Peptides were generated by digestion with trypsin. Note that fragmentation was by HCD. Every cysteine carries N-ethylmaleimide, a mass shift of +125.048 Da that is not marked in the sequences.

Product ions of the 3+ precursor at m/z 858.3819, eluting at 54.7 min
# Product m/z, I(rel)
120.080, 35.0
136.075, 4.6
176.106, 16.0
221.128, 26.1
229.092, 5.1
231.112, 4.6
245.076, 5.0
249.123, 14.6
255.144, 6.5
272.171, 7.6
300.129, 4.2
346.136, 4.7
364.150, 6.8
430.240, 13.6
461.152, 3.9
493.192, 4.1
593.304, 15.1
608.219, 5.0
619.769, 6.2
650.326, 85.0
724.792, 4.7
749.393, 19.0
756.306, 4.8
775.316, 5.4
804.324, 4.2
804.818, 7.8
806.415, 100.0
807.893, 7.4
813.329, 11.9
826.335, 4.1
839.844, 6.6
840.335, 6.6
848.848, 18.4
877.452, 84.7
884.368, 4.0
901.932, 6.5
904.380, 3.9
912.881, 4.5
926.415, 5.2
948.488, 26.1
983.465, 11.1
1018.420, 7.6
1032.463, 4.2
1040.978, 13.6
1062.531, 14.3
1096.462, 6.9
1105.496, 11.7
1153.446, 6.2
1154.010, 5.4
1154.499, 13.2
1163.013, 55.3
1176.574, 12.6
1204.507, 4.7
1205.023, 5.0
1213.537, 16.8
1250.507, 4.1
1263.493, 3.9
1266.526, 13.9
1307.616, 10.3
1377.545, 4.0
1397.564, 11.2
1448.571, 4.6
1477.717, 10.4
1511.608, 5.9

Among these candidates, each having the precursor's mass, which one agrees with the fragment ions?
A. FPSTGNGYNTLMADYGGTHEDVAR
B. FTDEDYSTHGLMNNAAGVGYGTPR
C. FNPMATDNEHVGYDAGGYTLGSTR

B: FTDEDYSTHGLMNNAAGVGYGTPR.

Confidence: 99%
Fragment assignments: 272.171 (y2 +PR), 430.240 (y4 +GT), 593.304 (y5 +Y), 650.326 (y6 +G), 749.393 (y7 +V), 806.415 (y8 +G), 877.452 (y9 +A), 948.488 (y10 +A), 1062.531 (y11 +N), 1176.574 (y12 +N), 1307.616 (y13 +M), 1477.717 (y15 +GL), 807.893 (y16++ +H), 901.932 (y18++ +ST), 983.465 (y19++ +Y), 1040.978 (y20++ +D), 1105.496 (y21++ +E), 1163.013 (y22++ +D), 1213.537 (y23++ +T), 249.123 (b2 +FT), 364.150 (b3 +D), 493.192 (b4 +E), 608.219 (b5 +D), 1153.446 (b10), 1266.526 (b11 +L), 1397.564 (b12 +M), 1511.608 (b13 +N), 756.306 (b13++), 813.329 (b14++ +N), 848.848 (b15++ +A), 884.368 (b16++ +A), 912.881 (b17++ +G), 255.144 (y2-NH3), 1032.463 (y20-NH3++), 1154.010 (y22-H2O++), 1154.499 (y22-NH3++), 1205.023 (y23-NH3++), 231.112 (b2-H2O), 346.136 (b3-H2O), 804.324 (b14-H2O++), 804.818 (b14-NH3++), 839.844 (b15-H2O++), 840.335 (b15-NH3++), 221.128 (a2), 229.092 (int. NN), 245.076 (int. DE), 300.129 (int. NNA), 461.152 (int. TDED), 120.080 (immonium F), 136.075 (immonium Y)